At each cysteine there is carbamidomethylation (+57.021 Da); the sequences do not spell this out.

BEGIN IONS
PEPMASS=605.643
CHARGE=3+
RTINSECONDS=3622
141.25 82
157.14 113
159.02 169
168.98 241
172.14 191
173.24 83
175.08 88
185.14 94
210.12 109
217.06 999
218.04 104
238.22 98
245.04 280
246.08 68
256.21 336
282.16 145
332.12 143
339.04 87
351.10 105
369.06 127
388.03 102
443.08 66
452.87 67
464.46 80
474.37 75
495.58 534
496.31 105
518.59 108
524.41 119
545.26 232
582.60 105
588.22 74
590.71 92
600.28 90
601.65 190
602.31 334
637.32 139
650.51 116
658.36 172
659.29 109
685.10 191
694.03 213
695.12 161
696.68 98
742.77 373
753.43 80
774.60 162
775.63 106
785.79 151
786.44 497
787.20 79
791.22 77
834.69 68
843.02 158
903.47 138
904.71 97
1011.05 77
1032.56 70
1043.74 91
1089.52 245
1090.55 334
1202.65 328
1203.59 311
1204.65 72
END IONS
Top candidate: MLSPAILGEEHYEVAR - secure, 99%
Modifications: none
Monoisotopic mass: 1813.9033 Da
Cleavages seen: 12 of 15
From protein: ATP synthase subunit beta (atpD, A0A1S1P256)
Protein positions: 366-381
Protein's organism: Methylorubrum extorquens
Peaks accounted for: 175.08 -> y(1), 474.37 -> y(4), 637.32 -> y(5), 774.60 -> y(6), 903.47 -> y(7), 1032.56 -> y(8), 1089.52 -> y(9), 545.26 -> y(9)²⁺, 1202.65 -> y(10), 658.36 -> y(11)²⁺, 694.03 -> y(12)²⁺, 742.77 -> y(13)²⁺, 495.58 -> y(13)³⁺, 524.41 -> y(14)³⁺, 245.04 -> b(2), 332.12 -> b(3), 157.14 -> y(1)-H2O, 217.06 -> a(2), 785.79 -> b(14)²⁺ or y(14)²⁺, 1203.59 -> y(10) isotope

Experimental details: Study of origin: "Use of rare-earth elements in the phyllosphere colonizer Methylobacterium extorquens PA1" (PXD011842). Biological source: Methylorubrum extorquens PA1. Experimental condition: strain: PA1; material: bacterial cells; setting: in planta (Arabidopsis thaliana phyllosphere). Peptides were produced with trypsin as the protease. The measurements used Orbitrap Fusion as the mass spectrometer and HCD for fragmentation. Fragment masses are of low resolution, good to about 0.5 m/z.